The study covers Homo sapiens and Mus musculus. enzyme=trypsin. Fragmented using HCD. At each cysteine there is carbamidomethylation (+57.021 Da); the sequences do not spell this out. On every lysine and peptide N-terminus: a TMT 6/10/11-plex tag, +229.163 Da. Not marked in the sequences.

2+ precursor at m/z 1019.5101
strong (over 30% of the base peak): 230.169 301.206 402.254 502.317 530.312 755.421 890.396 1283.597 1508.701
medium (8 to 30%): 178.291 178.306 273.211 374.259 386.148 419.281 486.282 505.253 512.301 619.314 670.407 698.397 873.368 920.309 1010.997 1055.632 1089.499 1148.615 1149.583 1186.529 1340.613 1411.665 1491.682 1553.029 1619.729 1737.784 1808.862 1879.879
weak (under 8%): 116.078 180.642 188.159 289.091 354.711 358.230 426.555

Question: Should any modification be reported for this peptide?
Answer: The answer is no.

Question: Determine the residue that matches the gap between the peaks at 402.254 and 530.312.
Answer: The distance between the peaks is 128.058, which fits the residue mass of glutamine (Q), 128.059.

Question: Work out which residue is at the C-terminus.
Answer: That is arginine (R).

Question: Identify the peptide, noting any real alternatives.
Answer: ATQPAGPPAQPCQLCGR (confident)

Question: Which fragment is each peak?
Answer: [(230.169, "intact tag"), (273.211, "a1+"), (301.206, "b1+"), (374.259, "a2+"), (386.148, "internal-QPC"), (402.254, "b2+"), (502.317, "a3+"), (505.253, "y4+"), (512.301, "b3-H2O+"), (530.312, "b3+"), (670.407, "a5+"), (698.397, "b5+"), (755.421, "b6+"), (873.368, "y7-NH3+"), (890.396, "y7+"), (1010.997, "parent-NH3++"), (1089.499, "y9+"), (1148.615, "b10+"), (1186.529, "y10+"), (1283.597, "y11+"), (1340.613, "y12+"), (1411.665, "y13+"), (1491.682, "y14-NH3+"), (1508.701, "y14+"), (1619.729, "y15-NH3+"), (1737.784, "y16+")]

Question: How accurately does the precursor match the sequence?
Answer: Computed m/z 1019.5116, giving -1.5 ppm error.

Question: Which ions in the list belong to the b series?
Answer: b1, b2, b3, b5, b6 and b10.